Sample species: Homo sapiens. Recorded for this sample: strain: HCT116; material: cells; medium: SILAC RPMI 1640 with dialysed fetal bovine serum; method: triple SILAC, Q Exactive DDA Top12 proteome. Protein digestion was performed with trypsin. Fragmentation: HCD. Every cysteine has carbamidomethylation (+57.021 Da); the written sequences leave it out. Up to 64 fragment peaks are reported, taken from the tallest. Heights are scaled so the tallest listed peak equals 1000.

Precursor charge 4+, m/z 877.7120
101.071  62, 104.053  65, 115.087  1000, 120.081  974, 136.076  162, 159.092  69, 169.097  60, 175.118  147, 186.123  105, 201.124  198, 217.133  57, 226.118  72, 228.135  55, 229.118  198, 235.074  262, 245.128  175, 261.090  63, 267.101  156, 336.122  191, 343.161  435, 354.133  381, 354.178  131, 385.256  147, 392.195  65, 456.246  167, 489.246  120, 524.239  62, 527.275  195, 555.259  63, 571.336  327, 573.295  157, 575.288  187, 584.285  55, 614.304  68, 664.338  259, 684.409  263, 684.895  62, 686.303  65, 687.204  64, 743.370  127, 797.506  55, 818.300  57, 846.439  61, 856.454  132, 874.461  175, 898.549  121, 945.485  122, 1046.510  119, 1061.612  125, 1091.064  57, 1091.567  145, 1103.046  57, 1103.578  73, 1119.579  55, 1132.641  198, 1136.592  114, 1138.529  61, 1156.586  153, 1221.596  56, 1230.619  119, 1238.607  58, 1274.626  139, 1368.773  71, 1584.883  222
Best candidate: IQHADVPSFATAPFFYMPQQVAYTLLWPLR (strong)
Modifications: none
Chemical formula: C169H243N39O41S
Theoretical neutral mass: 3506.7849 Da
Error: +9.7 ppm
Share of listed intensity explained: 41%
Bond coverage: 12 of 29
From protein: Tubulin--tyrosine ligase-like protein 12 (TTLL12, Q14166)
Residues: 201-230
Observed mass: 3506.819 Da
Residues the ladder does not order: I1-V6, P7-T11, P13-M17, P18-V21, P28-L29
Annotated peaks: 101.07 imm(Q); 104.05 imm(M); 120.08 imm(F); 136.08 imm(Y); 159.09 imm(W); 175.12 y1; 354.18 int(PQQ); 385.26 y3; 392.20 int(PFF); 489.25 b9-H2O 2+; 555.26 int(PFFY); 571.34 y4; 575.29 b11-H2O 2+; 584.29 b11 2+; 664.34 b6; 684.41 y5; 686.30 int(PFFYM); 743.37 b7-H2O; 797.51 y6; 898.55 y7; 1061.61 y8; 1132.64 y9; 1221.60 b12-NH3; 1238.61 b12; 1584.88 y13